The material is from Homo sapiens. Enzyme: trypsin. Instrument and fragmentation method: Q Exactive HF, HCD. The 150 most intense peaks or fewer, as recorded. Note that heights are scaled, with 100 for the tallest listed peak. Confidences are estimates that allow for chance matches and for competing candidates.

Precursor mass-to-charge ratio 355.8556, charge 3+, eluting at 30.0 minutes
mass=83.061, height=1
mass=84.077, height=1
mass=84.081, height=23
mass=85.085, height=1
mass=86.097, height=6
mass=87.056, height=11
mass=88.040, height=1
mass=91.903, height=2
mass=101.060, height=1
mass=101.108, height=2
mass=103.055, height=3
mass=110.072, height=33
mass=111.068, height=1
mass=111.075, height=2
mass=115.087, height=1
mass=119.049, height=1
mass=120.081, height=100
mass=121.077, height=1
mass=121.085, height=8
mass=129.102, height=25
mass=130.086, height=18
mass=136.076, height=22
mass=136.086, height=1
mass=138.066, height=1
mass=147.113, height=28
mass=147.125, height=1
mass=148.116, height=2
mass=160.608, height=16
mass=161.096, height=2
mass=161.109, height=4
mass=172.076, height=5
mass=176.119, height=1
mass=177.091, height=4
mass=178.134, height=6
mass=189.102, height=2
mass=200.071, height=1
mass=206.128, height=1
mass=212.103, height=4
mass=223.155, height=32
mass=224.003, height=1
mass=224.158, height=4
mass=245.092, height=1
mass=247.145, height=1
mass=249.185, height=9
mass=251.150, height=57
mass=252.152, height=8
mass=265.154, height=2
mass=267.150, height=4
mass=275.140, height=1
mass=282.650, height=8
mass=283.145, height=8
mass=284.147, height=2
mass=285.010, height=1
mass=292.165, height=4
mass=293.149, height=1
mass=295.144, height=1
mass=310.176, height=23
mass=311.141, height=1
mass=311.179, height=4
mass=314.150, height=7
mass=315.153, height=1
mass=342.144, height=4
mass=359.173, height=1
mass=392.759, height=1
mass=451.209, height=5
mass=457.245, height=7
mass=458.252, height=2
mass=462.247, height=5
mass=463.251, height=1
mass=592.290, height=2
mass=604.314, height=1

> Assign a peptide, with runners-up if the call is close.
HLPNFFYK (confidence 0.99)

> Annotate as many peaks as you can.
120.08 Imm-F
251.15 b2
110.07 Imm-H
223.16 a2
147.11 y1
129.10 y1-H2O
84.08 Imm-K-NH3
310.18 y2
136.08 Imm-Y
130.09 y1-NH3
87.06 Imm-N
121.09 Imm-F 13C
252.15 b2 13C
283.15 internal-FY-CO
457.25 y3
86.10 Imm-L/I
462.25 b4
292.17 y2-H2O
224.16 a2 13C
311.18 y2 13C
267.15 internal-FF-CO
212.10 internal-PN
111.08 Imm-H 13C
148.12 y1 13C
284.15 internal-FY-CO 13C
592.29 b5-NH3
101.11 Imm-K
458.25 y3 13C
293.15 y2-NH3
604.31 y4
311.14 internal-FY
295.14 internal-FF
463.25 b4 13C
359.17 internal-PNF
85.09 Imm-K-NH3 13C

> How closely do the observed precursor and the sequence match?
+0.6 ppm, based on a calculated m/z of 355.8554.

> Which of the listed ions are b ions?
b2 and b4.

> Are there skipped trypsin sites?
No.

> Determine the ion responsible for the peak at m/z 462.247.
The signal at m/z 462.247 is annotated b4: the first 4 residues (HLPN), charge 1+.